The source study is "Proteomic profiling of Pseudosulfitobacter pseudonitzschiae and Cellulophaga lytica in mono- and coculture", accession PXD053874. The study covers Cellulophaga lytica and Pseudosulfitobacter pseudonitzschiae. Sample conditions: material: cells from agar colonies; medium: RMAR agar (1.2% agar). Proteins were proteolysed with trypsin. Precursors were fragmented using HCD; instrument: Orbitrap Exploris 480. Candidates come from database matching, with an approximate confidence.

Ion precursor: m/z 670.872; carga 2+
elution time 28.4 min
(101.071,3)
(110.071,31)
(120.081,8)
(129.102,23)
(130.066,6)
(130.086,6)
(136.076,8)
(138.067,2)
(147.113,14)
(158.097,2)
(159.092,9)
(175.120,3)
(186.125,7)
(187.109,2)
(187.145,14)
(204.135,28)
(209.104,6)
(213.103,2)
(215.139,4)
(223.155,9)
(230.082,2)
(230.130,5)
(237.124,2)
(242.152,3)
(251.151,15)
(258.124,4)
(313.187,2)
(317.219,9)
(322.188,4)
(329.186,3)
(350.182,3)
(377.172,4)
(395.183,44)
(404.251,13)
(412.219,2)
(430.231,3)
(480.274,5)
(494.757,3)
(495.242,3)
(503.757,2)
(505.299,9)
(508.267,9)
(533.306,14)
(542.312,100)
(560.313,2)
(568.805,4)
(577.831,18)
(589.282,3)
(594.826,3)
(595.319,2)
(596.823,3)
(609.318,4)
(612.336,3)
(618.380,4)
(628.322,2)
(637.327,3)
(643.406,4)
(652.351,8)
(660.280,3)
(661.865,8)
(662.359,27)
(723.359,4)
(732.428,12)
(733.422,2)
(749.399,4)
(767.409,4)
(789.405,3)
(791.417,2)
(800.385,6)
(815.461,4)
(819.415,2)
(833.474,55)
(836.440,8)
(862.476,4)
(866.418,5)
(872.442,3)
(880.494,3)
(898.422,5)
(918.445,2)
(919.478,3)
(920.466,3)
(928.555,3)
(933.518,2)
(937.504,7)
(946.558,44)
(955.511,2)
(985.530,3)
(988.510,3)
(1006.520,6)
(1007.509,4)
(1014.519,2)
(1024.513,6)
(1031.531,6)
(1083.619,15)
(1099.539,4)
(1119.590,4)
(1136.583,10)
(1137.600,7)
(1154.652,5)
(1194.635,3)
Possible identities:
#1 WAHLTNLTSLGK [99%]
PTMs: none; Elemental formula: C61H97N17O17; Monoisotopic mass: 1339.7248 Da; Intensity explained: 78%; Bond coverage: 11 of 11; Neutral mass: 1339.729 Da
Marked peaks:
- 110.07: immonium H
- 129.10: y1-H2O
- 130.09: y1-NH3
- 147.11: y1
- 159.09: immonium W
- 186.13: y2-H2O
- 187.11: y2-NH3
- 187.15: internal LT-CO
- 204.14: y2
- 209.10: internal AH
- 215.14: internal LT
- 223.16: internal HL-CO
- 230.13: a2
- 251.15: internal HL
- 258.12: b2
- 317.22: y3
- 322.19: internal AHL
- 377.17: b3-H2O
- 395.18: b3
- 404.25: y4
- 430.23: internal TNLT
- 480.27: a4
- 503.76: b9-H2O(2+)
- 505.30: y5
- 508.27: b4
- 533.31: y10-H2O(2+)
- 542.31: y10(2+)
- 577.83: y11(2+)
- 609.32: b5
- 618.38: y6
- 661.87: precursor-H2O(2+)
- 662.36: precursor-NH3(2+)
- 723.36: b6
- 732.43: y7
- 815.46: y8-H2O
- 819.42: b7-NH3
- 833.47: y8
- 836.44: b7
- 919.48: b8-H2O
- 920.47: b8-NH3
- 928.56: y9-H2O
- 946.56: y9
- 1006.52: b9-H2O
- 1024.51: b9
- 1083.62: y10
- 1119.59: b10-H2O
- 1137.60: b10
- 1154.65: y11
- 1194.64: b11